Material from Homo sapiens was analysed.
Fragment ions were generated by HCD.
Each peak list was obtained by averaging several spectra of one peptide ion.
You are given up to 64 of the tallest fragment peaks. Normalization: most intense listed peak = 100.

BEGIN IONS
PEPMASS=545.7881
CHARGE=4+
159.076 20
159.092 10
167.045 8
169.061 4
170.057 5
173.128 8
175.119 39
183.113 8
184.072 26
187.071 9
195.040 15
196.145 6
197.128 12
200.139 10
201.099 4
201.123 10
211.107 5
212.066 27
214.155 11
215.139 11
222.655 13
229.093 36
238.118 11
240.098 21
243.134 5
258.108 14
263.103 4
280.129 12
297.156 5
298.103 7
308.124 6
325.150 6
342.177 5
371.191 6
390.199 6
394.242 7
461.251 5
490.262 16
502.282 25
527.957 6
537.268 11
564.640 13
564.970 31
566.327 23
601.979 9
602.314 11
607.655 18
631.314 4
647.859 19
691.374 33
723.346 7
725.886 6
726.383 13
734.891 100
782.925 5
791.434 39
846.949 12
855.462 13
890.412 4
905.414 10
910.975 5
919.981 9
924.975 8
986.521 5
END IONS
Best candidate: NNIEQISSYKSEITELRR
Est. probability: 99%
Modifications: none
Intensity explained: 65%
Bonds covered: 12 of 17
Protein match: Keratin, type I cytoskeletal 10 (KRT10, P13645)
Protein positions: 353-370
Organism: Homo sapiens
Order taken from the database: S11-E12, I13-E15, L16-R17
Fragment annotation:
int. IS-CO	173.128
y_1	175.119
int. IS-H2O	183.113
int. IT-H2O	197.128
a_2	201.099
int. IS	201.123
b_2-NH3	212.066
int. IT	215.139
y_3++	222.655
b_2	229.093
int. EQ-H2O	240.098
int. IE	243.134
int. EQ	258.108
b_3-NH3	325.150
b_3	342.177
int. IEQ	371.191
y_6++	394.242
y_11+++	461.251
y_12+++	490.262
y_8++	502.282
y_13+++	527.957
y_9++	566.327
y_10++	647.859
y_11++	691.374
y_12-H2O++	725.886
y_12-NH3++	726.383
y_12++	734.891
y_13-NH3++	782.925
y_13++	791.434
y_14-NH3++	846.949
y_14++	855.462
y_15-H2O++	910.975
y_15++	919.981
y_8-NH3	986.521